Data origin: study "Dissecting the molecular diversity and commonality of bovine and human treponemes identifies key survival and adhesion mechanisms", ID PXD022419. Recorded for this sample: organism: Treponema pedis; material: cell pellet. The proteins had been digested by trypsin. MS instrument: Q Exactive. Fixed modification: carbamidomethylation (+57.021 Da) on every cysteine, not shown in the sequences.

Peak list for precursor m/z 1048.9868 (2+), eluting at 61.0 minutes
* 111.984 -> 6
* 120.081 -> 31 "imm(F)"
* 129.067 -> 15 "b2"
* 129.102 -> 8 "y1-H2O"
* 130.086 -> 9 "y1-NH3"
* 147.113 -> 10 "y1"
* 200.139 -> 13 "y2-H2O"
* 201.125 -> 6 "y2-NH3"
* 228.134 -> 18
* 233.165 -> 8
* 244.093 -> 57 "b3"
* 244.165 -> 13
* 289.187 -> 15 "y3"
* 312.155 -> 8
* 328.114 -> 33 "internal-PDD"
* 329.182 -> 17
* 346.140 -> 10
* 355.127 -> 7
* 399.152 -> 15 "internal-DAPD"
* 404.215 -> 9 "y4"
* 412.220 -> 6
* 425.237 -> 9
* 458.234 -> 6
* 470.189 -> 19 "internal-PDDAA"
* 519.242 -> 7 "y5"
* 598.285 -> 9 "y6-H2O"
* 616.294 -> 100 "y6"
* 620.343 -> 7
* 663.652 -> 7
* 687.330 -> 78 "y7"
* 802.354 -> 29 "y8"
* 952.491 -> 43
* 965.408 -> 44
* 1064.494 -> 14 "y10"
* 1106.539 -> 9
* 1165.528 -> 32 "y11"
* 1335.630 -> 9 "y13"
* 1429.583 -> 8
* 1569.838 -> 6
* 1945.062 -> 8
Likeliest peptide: GADLFEEGLTVYDAPDDAAK
Probability: 99%
PTMs: none | Molecular formula: C92H137N21O35 | Calculated mass: 2095.9586 Da | Share of listed intensity explained: 68% | Backbone bonds with an ion: 12 of 19 | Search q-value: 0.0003 | Source protein: Flavodoxin (TPE_0563, S6A818) | Neutral mass: 2095.959 Da